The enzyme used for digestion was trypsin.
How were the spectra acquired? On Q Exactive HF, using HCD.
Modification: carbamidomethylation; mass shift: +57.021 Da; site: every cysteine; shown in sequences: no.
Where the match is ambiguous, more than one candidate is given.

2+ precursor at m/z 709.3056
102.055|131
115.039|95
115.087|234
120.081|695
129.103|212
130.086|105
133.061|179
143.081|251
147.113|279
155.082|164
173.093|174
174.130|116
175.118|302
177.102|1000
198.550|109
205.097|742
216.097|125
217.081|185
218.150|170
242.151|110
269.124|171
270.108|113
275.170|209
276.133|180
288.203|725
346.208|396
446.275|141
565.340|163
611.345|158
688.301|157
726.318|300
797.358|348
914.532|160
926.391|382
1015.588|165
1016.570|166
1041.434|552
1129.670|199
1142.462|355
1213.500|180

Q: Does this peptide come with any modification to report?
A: The answer is no.

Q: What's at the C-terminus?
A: R = arginine.

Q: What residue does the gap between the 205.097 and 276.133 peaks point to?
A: The observed gap, 71.036, agrees with the residue mass of alanine (A), 71.037.

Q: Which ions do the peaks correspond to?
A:
E immonium 102.055
F immonium 120.081
int. AT-H2O 155.082
int. AT 173.093
y1 175.118
a2 177.102
b2 205.097
int. TD 217.081
b3 276.133
y2 288.203
y5 726.318
y6 797.358
y7 926.391
y8 1041.434
y9 1142.462
y10 1213.500

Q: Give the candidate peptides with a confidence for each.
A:
* GFATDEACYDIR - 99%

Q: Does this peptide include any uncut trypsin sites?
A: None were missed.

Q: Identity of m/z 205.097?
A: For m/z 205.097, the assignment is b2: the first 2 residues (GF), charge 1+.

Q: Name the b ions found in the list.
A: b2 and b3.

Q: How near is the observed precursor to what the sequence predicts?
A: Compared with the calculated m/z (709.3063), the error amounts to -0.9 ppm.